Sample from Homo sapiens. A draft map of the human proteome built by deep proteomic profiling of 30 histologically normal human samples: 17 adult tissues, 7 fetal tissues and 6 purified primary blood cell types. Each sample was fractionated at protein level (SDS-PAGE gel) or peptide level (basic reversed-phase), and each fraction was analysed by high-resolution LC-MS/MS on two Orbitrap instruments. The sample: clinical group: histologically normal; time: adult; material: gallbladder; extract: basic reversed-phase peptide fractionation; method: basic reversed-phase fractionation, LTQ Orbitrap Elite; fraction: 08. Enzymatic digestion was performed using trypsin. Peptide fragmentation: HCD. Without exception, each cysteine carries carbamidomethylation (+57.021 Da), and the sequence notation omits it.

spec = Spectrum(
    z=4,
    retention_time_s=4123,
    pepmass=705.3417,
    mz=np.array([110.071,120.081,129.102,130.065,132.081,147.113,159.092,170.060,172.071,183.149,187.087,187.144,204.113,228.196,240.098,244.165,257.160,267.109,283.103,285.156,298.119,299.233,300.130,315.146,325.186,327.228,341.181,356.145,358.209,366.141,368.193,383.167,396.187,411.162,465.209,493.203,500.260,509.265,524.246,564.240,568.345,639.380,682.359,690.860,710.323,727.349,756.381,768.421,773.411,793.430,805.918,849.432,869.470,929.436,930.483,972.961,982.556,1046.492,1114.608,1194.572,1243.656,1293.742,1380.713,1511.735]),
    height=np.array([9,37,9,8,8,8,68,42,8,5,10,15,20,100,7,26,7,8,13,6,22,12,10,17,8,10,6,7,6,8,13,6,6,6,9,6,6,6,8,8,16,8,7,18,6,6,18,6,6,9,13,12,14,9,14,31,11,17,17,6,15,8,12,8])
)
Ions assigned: 147.113 = y1 +K, 793.430 = y6, 930.483 = y7 +H, 1114.608 = y9 +AL, 1243.656 = y10 +E, 1380.713 = y11 +H, 690.860 = y11(2+), 1511.735 = y12 +M, 756.381 = y12(2+), 805.918 = y13(2+) +V, 849.432 = y14(2+) +S, 929.436 = y15(2+) +C, 972.961 = y16(2+) +S, 1046.492 = y17(2+) +F, 315.146 = b2 +WQ, 727.349 = b6, 129.102 = y1-H2O, 257.160 = y2-H2O, 358.209 = y3-H2O, 298.119 = b2-NH3, 710.323 = b6-NH3, 172.071 = int. GN, 267.109 = int. HE, 285.156 = int. GNI, 300.130 = int. QGN, 110.071 = immonium H, 120.081 = immonium F, 159.092 = immonium W
Sequences that fit:
* WQQGNIFSCSVMHEALHNRFTQK | 0.99
Formula: C123H184N38O35S2
Calculated monoisotopic mass: 2817.3228 Da
Backbone bonds with an ion: 13 of 22
Measured neutral mass: 2817.338 Da